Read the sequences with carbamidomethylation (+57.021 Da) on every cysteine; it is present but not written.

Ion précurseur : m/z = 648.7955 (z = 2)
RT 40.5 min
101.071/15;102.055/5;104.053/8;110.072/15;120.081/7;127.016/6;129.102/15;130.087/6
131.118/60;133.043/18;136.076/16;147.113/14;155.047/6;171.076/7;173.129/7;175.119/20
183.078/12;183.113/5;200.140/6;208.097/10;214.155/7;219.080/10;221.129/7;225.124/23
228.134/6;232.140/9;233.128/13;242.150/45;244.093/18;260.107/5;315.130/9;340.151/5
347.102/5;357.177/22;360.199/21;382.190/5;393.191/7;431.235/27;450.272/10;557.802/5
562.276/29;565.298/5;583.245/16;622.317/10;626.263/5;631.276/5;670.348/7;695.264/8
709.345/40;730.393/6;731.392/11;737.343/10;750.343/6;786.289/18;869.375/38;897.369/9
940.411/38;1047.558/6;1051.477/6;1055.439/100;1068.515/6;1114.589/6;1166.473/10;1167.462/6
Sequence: LQDACFMAGAGR
Probability: 0.99
Matched intensity: 58%; Backbone bonds with an ion: 9 of 11; From protein: Polyketide synthase type I (MXAN_4300, Q1D4E8); Position in protein: 508-519; Order not fixed by the main ion series: L1-Q2, G9-A10
Peak labels:
| m/z | ion |
|---|---|
| 101.07 | imm Q |
| 104.05 | imm M |
| 120.08 | imm F |
| 133.04 | imm C(cam) |
| 175.12 | y(1) |
| 214.16 | a(2) |
| 225.12 | b(2)-NH3 |
| 232.14 | y(2) |
| 242.15 | b(2) |
| 244.09 | internal QD |
| 260.11 | internal MAG |
| 315.13 | internal QDA |
| 340.15 | b(3)-NH3 |
| 347.10 | internal DAC |
| 357.18 | b(3) |
| 360.20 | y(4) |
| 431.24 | y(5) |
| 562.28 | y(6) |
| 583.25 | y(11)-H2O 2+ |
| 709.35 | y(7) |
| 869.38 | y(8) |
| 940.41 | y(9) |
| 1055.44 | y(10) |
| 1166.47 | y(11)-NH3 |

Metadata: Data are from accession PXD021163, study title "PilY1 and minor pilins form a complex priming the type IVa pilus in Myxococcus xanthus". Source species: Myxococcus xanthus DK 1622. Experimental condition: strain: DK1622 derivative. The peptides come from proteins digested with trypsin. The measurements were made on Q Exactive.